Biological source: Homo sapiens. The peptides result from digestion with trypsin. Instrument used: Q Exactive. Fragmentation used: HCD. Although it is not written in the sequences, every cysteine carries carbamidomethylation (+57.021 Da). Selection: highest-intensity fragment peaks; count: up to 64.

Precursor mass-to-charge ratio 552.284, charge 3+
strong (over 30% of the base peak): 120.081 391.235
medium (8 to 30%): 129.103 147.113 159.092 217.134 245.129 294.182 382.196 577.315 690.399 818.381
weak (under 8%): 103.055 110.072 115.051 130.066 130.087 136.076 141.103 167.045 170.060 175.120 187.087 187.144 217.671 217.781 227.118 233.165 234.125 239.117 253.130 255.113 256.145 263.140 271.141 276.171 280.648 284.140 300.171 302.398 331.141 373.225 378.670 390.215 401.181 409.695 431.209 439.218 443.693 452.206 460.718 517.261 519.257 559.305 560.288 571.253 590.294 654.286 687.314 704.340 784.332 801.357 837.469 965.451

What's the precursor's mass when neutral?
1653.830 Da, where the mass equals 3 times (m/z − 1.00728).

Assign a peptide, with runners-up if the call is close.
FK[GG]EANNFLWPFK - 99%

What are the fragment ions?
imm F 120.081
y3 391.235
imm W 159.092
y4 577.315
y1 147.113
PF-CO internal 217.134
y2 294.182
PF internal 245.129
y5 690.399
y1-H2O 129.103
b6 818.381
y1-NH3 130.087
b6-NH3 801.357
b3 519.257
y4-H2O 559.305
LW internal 300.171
b2 390.215
b5 704.340
WPF internal 431.209
b6-NH3++ 401.181
y4-NH3 560.288
b6++ 409.695
b4 590.294
y3-H2O 373.225
y2-H2O 276.171
WP internal 284.140
y6 837.469
b7 965.451
y4-NH3++ 280.648
WP-CO internal 256.145
b5-NH3 687.314

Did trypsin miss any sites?
No missed cleavages.

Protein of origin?
Large ribosomal subunit protein uL30 (RPL7, P18124), residues 201 to 212.